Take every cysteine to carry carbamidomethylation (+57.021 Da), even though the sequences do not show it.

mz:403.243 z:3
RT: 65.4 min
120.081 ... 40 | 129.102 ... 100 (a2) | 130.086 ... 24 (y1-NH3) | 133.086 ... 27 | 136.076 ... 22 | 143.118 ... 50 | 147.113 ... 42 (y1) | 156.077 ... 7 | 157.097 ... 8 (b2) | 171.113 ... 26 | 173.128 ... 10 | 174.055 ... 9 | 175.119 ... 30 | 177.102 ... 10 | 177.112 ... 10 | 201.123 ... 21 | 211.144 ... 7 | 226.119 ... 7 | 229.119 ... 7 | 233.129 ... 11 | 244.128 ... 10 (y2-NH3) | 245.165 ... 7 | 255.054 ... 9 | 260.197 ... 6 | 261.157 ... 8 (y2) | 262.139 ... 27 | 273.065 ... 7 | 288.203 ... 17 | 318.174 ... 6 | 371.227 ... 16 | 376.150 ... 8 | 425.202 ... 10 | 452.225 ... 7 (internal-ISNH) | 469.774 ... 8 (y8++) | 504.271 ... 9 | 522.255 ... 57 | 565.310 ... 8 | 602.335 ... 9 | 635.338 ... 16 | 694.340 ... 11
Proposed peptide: GVISNHLILNK
Conf.: favoured
Runners-up: none found

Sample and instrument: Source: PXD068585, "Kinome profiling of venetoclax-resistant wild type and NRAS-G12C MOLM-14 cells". Sample from Homo sapiens. The sample: strain: MOLM-14; material: cells; genotype: NRAS G12C; extract: multiplexed kinase inhibitor bead enrichment. Protease: trypsin. The peptide ions were fragmented by HCD; the mass spectrometer was Q Exactive HF.